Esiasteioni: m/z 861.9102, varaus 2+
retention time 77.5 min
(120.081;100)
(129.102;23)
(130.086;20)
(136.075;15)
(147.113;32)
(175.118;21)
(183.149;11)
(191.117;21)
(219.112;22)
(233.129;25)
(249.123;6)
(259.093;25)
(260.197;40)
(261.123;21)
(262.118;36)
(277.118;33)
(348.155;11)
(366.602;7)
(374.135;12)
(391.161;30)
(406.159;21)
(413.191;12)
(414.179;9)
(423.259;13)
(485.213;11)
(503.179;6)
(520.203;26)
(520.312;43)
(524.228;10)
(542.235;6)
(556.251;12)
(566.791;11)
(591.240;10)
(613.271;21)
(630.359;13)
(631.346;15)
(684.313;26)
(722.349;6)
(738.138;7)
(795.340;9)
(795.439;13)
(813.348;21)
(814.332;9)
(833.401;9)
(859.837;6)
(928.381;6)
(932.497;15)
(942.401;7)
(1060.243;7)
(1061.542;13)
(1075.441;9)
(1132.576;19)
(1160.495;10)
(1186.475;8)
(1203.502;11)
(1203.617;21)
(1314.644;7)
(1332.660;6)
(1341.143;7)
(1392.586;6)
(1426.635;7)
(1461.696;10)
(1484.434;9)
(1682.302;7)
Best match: (carb)-AFEEAAEHFQPYIK
Conf.: confident, 99%
Formula: C80H111N19O24 | Monoisotopic mass: 1721.8049 Da | Share of listed intensity explained: 70% | Protein match: Calsequestrin-2 (CASQ2, O14958) | Position in protein: 181-194 | Taxon: Homo sapiens
Marked peaks:
mz,ion
120.081,Imm-F
520.312,y(4)
260.197,y(2)
262.118,b(2)
277.118,internal FE
147.113,y(1)
391.161,b(3)
520.203,b(4)
233.129,internal PY-CO
259.093,internal EE
129.102,y(1)-H2O
406.159,internal FEE
261.123,internal PY
1203.617,y(10)
130.086,y(1)-NH3
1132.576,y(9)
932.497,y(7)
631.346,y(5)-NH3
136.075,Imm-Y
795.439,y(6)
1061.542,y(8)
423.259,y(3)
413.191,internal HFQ
566.791,y(9)^2+
1203.502,b(10)
485.213,internal AEHF
1461.696,y(12)
591.240,b(5)
414.179,internal EHF
1075.441,b(9)
1186.475,b(10)-NH3
1314.644,y(11)-H2O
249.123,internal FE-CO
542.235,internal EHFQ
722.349,y(12)-H2O^2+
928.381,b(8)
1332.660,y(11)

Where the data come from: In terms of species, the sample is from Homo sapiens. Sample conditions: clinical group: histologically normal; time: adult; material: heart; extract: basic reversed-phase peptide fractionation; method: basic reversed-phase fractionation, LTQ Orbitrap Elite; fraction: 10. Digest: trypsin. The fragmentation method was HCD.